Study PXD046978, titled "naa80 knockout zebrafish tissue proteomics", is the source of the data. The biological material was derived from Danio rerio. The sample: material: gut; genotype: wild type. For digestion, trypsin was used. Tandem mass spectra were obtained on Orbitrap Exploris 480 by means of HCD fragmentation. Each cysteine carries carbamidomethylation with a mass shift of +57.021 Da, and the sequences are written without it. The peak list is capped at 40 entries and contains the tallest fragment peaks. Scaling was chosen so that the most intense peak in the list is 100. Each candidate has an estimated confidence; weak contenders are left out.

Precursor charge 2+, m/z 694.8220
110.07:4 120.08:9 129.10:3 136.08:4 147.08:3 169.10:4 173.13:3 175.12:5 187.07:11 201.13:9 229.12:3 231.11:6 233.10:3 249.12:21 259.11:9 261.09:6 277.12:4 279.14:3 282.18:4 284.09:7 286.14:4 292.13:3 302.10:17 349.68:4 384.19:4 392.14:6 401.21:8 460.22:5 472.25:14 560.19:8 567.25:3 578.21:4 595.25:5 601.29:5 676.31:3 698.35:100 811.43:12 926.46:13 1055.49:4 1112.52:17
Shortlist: {"EFGEDIPEAPER": 0.99}
Calculated monoisotopic mass: 1387.6256 Da; Matched intensity: 78%; Cleavages seen: 9 of 11; Organism: Danio rerio; Observed mass: 1387.629 Da
Peak assignments:
175.12 → y1
401.21 → y3
472.25 → y4
601.29 → y5
698.35 → y6
349.68 → y6(2+)
811.43 → y7
926.46 → y8
1055.49 → y9
1112.52 → y10
277.12 → b2
578.21 → b5
384.19 → y3-17
259.11 → b2-18
560.19 → b5-18
249.12 → a2
169.10 → AP internal
187.07 → GE internal
284.09 → GED-18 internal
302.10 → GED internal
120.08 → imm F